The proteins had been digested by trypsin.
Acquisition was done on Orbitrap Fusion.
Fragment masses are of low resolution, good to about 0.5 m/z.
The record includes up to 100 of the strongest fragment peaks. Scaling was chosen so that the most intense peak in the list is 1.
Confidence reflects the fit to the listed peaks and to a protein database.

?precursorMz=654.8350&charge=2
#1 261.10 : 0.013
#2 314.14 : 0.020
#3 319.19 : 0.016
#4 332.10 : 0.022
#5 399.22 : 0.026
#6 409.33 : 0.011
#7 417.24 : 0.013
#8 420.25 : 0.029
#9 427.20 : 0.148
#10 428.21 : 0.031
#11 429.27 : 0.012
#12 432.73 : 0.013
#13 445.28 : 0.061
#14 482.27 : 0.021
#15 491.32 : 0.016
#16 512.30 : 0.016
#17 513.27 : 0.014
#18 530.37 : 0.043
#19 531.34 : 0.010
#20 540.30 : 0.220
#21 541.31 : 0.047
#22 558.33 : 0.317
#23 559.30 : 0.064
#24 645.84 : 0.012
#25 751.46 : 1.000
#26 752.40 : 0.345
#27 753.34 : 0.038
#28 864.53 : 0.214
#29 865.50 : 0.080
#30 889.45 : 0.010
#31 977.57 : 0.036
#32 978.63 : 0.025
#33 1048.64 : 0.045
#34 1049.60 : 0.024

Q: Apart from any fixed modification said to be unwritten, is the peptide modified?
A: No, nothing to report.

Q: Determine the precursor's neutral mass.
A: Result 1307.655 Da; calc: (m/z − 1.00728) × 2.

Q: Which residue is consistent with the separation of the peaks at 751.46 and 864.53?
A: The interval measures 113.07 and matches leucine or isoleucine (L/I), residue mass 113.08.

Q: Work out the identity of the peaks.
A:
mz,ion
319.19,y3
420.25,y4
491.32,y5
751.46,y7
864.53,y8
977.57,y9
1048.64,y10
261.10,b2
332.10,b3
445.28,b4
558.33,b5
889.45,b8
314.14,b3-18
427.20,b4-18
540.30,b5-18
530.37,a5
559.30,b5 iso1
752.40,y7 iso1
865.50,y8 iso1
978.63,y9 iso1

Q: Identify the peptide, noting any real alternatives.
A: EMALLPYATSGR
Match confidence: 99%

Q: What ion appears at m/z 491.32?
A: The peak at m/z 491.32 is the ion y5, which here means the last 5 residues (ATSGR), charge 1+.